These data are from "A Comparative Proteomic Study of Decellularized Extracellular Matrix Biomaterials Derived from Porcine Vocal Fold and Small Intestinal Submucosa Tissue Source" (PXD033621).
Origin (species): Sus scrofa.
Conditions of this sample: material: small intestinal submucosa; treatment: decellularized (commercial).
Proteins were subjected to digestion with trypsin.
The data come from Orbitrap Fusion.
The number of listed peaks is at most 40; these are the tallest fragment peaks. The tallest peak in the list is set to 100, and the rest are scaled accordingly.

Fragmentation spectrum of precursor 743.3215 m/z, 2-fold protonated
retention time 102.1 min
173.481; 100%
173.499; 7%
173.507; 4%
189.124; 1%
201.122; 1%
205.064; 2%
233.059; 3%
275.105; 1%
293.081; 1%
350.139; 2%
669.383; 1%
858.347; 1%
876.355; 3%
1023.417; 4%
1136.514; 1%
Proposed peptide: TSC(+47.98)QSHLAFIC(+58.01)AV - 0.35; anything else - 0.65
Precursor neutral mass: 1484.628 Da
Assigned peaks: b9+ (1023.417); b8+ (876.355); y3+ (350.139); y2+ (189.124); b10+ (1136.514); b8-H2O+ (858.347)